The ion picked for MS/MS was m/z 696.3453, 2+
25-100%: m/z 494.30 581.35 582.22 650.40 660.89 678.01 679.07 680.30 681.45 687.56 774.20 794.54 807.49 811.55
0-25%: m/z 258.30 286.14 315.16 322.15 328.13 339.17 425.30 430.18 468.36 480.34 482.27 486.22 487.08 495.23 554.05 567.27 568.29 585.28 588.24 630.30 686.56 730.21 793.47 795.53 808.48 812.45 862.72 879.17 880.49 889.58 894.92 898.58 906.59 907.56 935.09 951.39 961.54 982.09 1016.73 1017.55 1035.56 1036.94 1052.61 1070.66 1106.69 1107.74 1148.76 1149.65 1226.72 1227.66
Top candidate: ENIEVILSN[+0.9840]GRM[+15.9949]
Estimated confidence: 85%
Runners-up: something else (15%)
Modifications: deamidation on N9 and oxidation on M12 | Formula: C57H98N16O22S | Bond coverage: 8 of 11 | Protein match: Transcription regulatory protein SNF12 (SNF12, P53628) | Residues: 555-566 | Observed mass: 1390.676 Da | Order not fixed by the main ion series: E1-N2, N9-G10
Assignments: 581.35 -> y5+ | 494.30 -> y4+ | 807.49 -> y7+ | 687.56 -> p-H2O++ | 811.55 -> b7+ | 794.54 -> b7-NH3+ | 582.22 -> y5+ isotope | 906.59 -> y8+ | 793.47 -> b7-H2O+ | 808.48 -> y7+ isotope | 812.45 -> b7+ isotope | 898.58 -> b8+ | 585.28 -> b5+ | 567.27 -> b5-H2O+ | 1226.72 -> b11+ | 468.36 -> b4-H2O+ | 889.58 -> y8-NH3+ | 486.22 -> b4+ | 1035.56 -> y9+ | 907.56 -> y8+ isotope | 1227.66 -> b11+ isotope | 880.49 -> b8-H2O+ | 1052.61 -> b10-H2O+ | 322.15 -> y2+ | 495.23 -> y4+ isotope | 1017.55 -> y9-H2O+ | 1148.76 -> y10+ | 339.17 -> b3-H2O+ | 487.08 -> b4+ isotope | 1070.66 -> b10+

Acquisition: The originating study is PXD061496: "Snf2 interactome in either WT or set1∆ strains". The sample originates from Saccharomyces cerevisiae. Sample conditions: material: Snf2-GFP affinity purification; extract: GFP nanobody pull-down, in-gel trypsin digest. The proteins had been digested by trypsin. Measurements were performed with Orbitrap Fusion as the instrument. Fragment m/z values are accurate only to about 0.5.